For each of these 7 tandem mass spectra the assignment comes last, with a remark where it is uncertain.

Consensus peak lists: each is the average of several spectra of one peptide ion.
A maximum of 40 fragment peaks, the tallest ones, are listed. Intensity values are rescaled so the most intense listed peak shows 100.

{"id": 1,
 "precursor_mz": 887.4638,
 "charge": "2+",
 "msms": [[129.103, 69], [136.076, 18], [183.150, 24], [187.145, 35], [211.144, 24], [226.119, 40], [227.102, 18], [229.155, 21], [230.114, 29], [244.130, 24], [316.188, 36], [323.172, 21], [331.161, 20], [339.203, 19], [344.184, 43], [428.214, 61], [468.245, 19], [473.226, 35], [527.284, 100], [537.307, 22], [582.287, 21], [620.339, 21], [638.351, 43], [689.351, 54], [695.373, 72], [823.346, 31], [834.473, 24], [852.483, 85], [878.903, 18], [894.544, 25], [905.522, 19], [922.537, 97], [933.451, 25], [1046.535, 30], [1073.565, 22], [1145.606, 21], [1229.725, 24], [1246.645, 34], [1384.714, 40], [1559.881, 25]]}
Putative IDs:
- KFNPDVLTLDVEMPR: 60%
- none of these: 40%
Fragment annotation:
537.31,y9^2
1073.57,y9
1384.71,y12

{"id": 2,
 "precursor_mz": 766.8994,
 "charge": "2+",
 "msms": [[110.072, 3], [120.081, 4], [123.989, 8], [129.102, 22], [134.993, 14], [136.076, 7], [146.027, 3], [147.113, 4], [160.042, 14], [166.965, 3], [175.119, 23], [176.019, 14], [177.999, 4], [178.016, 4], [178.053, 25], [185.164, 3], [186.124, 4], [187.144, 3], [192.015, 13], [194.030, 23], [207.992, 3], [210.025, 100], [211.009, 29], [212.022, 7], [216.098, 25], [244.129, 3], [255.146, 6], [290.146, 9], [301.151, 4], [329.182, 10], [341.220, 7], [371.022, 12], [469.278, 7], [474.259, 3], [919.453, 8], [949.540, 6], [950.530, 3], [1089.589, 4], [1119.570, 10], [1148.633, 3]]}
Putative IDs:
- KGDISITLVNSDDR: 90%
Chemical formula: C63H109N19O25
Explained intensity: 12%
Cleavages seen: 6 of 13
From protein: Putative oxidoreductase YgfK (ygfK, Q46811)
Position in protein: 874-887
Fragment annotation:
175.12,y1
186.12,b2
290.15,y2
301.15,b3
919.45,y8
1119.57,y10

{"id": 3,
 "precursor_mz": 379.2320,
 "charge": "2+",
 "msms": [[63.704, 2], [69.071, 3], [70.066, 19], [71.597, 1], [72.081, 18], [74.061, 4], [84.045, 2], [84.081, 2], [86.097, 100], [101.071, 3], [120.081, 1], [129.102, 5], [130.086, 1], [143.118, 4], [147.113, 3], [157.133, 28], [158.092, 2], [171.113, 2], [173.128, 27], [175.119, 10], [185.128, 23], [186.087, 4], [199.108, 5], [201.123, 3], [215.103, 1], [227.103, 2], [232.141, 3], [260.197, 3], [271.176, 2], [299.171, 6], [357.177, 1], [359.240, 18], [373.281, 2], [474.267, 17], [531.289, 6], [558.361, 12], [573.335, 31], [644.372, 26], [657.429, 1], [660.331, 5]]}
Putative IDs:
- IAVDAIR: 99%
Chemical formula: C33H60N10O10
Explained intensity: 69%
Cleavages seen: 5 of 6
From protein: Phospho-2-dehydro-3-deoxyheptonate aldolase, Trp-sensitive (aroH, P00887)
Position in protein: 194-200
Fragment annotation:
72.08,Imm-V
86.10,Imm-L/I
143.12,AV-CO internal
157.13,a2
158.09,y1-NH3
171.11,AV internal
175.12,y1
185.13,b2
215.10,VD internal
271.18,y2-NH3
357.18,AVDA internal
359.24,y3
474.27,y4
573.34,y5
644.37,y6

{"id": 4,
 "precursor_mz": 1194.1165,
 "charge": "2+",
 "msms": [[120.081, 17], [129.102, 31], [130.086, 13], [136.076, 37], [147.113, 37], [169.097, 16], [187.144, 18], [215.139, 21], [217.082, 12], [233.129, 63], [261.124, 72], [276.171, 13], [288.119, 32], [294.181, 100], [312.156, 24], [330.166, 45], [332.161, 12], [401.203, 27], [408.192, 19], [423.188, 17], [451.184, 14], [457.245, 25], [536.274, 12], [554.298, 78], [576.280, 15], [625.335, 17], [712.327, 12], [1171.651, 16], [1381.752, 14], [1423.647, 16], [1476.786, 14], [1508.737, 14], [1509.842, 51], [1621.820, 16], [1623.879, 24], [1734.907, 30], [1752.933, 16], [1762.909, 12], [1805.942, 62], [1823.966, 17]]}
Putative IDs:
- ITDAYAENPQIANLLLAPYFK plus a sodium ion in place of a proton (+21.982 Da), site not determined: 99%
From protein: 6-phosphogluconate dehydrogenase, decarboxylating (gnd, P00350)
Position in protein: 374-394
Fragment annotation:
120.08,Imm-F
129.10,y1-H2O
130.09,y1-NH3
136.08,Imm-Y
147.11,y1
169.10,AP internal
187.14,a2
215.14,b2
217.08,TD internal
233.13,PY-CO internal
261.12,PY internal
276.17,y2-H2O
288.12,TDA internal
294.18,y2
312.16,b3-H2O
330.17,b3
332.16,APY internal
401.20,b4
408.19,PYF internal
451.18,TDAY internal
457.25,y3
554.30,y4
625.34,y5
1423.65,b13
1734.91,y15-H2O
1752.93,y15
1762.91,b16
1805.94,y16-H2O
1823.97,y16

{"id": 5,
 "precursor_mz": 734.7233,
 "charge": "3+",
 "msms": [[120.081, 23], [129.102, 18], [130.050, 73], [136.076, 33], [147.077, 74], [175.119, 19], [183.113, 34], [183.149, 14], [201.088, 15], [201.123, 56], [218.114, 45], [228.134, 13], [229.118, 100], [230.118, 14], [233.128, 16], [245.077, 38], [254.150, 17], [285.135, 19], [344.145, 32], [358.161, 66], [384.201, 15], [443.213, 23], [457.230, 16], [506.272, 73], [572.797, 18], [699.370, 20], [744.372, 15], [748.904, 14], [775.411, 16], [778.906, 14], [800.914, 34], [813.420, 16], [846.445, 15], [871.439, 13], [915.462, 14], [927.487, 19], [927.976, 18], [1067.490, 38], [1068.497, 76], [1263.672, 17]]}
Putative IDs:
- IDEVVVFHPLGEQHIASIAQ: 90%
Chemical formula: C100H156N26O30
Explained intensity: 58%
Cleavages seen: 7 of 19
From protein: Chaperone protein ClpB (clpB, P63284)
Position in protein: 757-776
Fragment annotation:
120.08,Imm-F
130.05,y1-NH3
147.08,y1
201.09,y2-NH3
201.12,a2
218.11,y2
229.12,b2
230.12,b2 isotope
245.08,DE internal
285.14,FH internal
344.15,DEV internal
358.16,b3
384.20,VFH internal
443.21,DEVV internal
457.23,b4
800.91,b14^2
927.49,b17-H2O^2
927.98,b17-NH3^2
1263.67,y12

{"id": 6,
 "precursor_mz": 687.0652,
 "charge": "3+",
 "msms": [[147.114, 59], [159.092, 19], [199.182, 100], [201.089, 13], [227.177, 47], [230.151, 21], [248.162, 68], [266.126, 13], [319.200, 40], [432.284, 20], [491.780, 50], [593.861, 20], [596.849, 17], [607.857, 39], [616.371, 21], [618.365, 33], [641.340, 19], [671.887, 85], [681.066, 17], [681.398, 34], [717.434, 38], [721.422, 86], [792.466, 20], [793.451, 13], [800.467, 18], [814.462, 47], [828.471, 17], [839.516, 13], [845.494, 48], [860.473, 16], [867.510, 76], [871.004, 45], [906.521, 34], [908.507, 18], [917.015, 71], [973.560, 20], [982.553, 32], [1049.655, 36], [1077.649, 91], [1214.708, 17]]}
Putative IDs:
- IIINRQEPLHQVWLATK: 99%
Chemical formula: C95H155N27O24
Explained intensity: 92%
Cleavages seen: 12 of 16
From protein: Iron-sulfur cluster assembly protein CyaY (cyaY, P27838)
Position in protein: 49-65
Fragment annotation:
147.11,y1
159.09,Imm-W
199.18,a2
227.18,b2
230.15,y2-H2O
248.16,y2
266.13,HQ internal
319.20,y3
432.28,y4
491.78,y8^2
596.85,y10^2
607.86,b10^2
618.37,y5
671.89,b11^2
681.07,precursor-H2O^3
681.40,precursor-NH3^3
717.43,y6
721.42,b12^2
814.46,b13^2
828.47,y7-NH3
839.52,a7
845.49,y7
860.47,y14^2
867.51,b7
871.00,b14^2
906.52,b15^2
908.51,y15-NH3^2
917.02,y15^2
973.56,y16^2
982.55,y8
1049.66,a9
1077.65,b9
1214.71,b10

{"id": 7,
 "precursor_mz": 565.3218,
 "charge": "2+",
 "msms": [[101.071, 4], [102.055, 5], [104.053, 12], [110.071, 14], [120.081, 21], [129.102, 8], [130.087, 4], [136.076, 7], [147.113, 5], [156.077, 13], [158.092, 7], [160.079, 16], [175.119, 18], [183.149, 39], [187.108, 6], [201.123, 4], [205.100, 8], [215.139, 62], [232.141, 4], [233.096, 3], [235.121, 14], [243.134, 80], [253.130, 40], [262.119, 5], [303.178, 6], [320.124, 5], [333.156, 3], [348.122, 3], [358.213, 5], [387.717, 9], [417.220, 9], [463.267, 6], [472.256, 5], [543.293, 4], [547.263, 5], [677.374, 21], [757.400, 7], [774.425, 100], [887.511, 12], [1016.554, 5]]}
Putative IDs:
- IEIPIFNAGR: 99%
Chemical formula: C52H84N14O14
Explained intensity: 65%
Cleavages seen: 8 of 9
From protein: Cation efflux system protein CusC (cusC, P77211)
Position in protein: 338-347
Fragment annotation:
102.06,Imm-E
120.08,Imm-F
158.09,y1-NH3
175.12,y1
215.14,a2
232.14,y2
243.13,b2
262.12,FN internal
303.18,y3
333.16,FNA internal
358.21,PIF internal
387.72,y7^2
417.22,y4
472.26,PIFN internal
543.29,PIFNA internal
547.26,y5-NH3
677.37,y6
757.40,y7-NH3
774.43,y7
887.51,y8
1016.55,y9

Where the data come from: Species of origin: Escherichia coli. The data were collected using HCD fragmentation.